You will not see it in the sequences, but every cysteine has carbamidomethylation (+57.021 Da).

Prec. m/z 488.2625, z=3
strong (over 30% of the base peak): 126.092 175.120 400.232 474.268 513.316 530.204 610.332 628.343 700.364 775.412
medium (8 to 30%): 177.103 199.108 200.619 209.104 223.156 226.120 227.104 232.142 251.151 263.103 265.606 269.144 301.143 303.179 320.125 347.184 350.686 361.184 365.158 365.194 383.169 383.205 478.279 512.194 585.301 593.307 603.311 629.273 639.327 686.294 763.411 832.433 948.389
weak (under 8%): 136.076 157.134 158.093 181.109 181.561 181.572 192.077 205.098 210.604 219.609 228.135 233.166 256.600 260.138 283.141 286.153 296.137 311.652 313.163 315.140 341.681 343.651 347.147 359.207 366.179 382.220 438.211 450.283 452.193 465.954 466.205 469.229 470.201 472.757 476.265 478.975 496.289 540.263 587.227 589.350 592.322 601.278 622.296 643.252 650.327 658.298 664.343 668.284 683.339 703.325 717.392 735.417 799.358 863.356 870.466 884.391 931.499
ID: HINIDK(+42.01)PELEGR (very high, 99%)
Chemical formula: C63H103N19O21
Monoisotopic mass: 1461.7576 Da
Error: +5.5 ppm
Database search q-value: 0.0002
Protein: Mitochondrial inner membrane m-AAA protease component YTA12 (YTA12, P40341)
Location: 513-524
Neutral mass: 1461.766 Da
Residues the ladder does not order: H1-I2
Annotation: 126.092 imm. K(ac)-17 | 158.093 y1-17 | 175.120 y1 | 223.156 a2 | 232.142 y2 | 251.151 b2 | 341.681 y6-18(2+) | 347.184 b3-18 | 350.686 y6(2+) | 361.184 y3 | 365.194 b3 | 450.283 a4 | 469.229 int(PELE) | 474.268 y4 | 478.279 b4 | 585.301 y5-18 | 593.307 b5 | 603.311 y5 | 683.339 y6-17 | 700.364 y6 | 735.417 a6 | 763.411 b6 | 870.466 y7

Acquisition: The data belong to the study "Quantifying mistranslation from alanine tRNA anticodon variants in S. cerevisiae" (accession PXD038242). The sample was obtained from Saccharomyces cerevisiae. Sample details: material: cells; medium: medium lacking leucine and uracil. The sample was digested using trypsin. Spectra were acquired by HCD fragmentation; the instrument was Orbitrap Eclipse.